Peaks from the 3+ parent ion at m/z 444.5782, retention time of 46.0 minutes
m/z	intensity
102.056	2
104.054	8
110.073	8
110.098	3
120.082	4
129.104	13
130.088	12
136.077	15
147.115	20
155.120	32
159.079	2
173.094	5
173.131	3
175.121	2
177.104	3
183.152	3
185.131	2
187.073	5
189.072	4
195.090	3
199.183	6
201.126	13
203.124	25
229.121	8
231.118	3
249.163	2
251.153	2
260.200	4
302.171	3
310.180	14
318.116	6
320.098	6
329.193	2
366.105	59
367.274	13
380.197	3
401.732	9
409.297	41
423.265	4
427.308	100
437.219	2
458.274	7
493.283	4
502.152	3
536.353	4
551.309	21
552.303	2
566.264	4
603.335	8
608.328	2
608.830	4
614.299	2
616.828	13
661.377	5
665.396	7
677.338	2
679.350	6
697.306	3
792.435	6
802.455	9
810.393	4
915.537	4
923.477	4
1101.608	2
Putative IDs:
1) VMGELHEILYK (0.99)
Mods: none | Elemental formula: C61H98N14O17S | Monoisotopic mass: 1330.6955 Da | Intensity explained: 36% | Backbone bonds with an ion: 9 of 10 | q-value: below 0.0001 | Protein: Ribonuclease R (rnr, A0AB35FX91) | Location: 403-413 | Organism: Leuconostoc gelidum | Measured neutral mass: 1330.713 Da | Order taken from the database: G3-E4
Fragment ions:
| m/z | ion |
|---|---|
| 102.06 | Imm-E |
| 104.05 | Imm-M |
| 110.07 | Imm-H |
| 129.10 | y1-H2O |
| 130.09 | y1-NH3 |
| 136.08 | Imm-Y |
| 147.12 | y1 |
| 203.12 | a2 |
| 231.12 | b2 |
| 310.18 | y2 |
| 318.12 | internal-MGE |
| 380.20 | internal-ELH |
| 401.73 | y6 2+ |
| 423.27 | y3 |
| 437.22 | internal-GELH |
| 458.27 | y7 2+ |
| 493.28 | internal-LHEI |
| 536.35 | y4 |
| 551.31 | y9 2+ |
| 616.83 | y10 2+ |
| 665.40 | y5 |
| 802.46 | y6 |
| 915.54 | y7 |
| 1101.61 | y9 |

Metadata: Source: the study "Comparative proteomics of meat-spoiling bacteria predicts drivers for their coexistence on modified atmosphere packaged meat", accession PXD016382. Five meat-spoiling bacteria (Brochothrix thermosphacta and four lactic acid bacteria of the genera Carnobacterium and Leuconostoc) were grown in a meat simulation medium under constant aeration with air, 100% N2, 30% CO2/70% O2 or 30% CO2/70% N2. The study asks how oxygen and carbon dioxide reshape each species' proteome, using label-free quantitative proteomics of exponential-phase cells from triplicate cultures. Recorded for this sample: material: bacterial cells; medium: meat simulation medium; time: exponential growth phase. Proteolytic enzyme: trypsin. Setup: Q Exactive HF-X, HCD.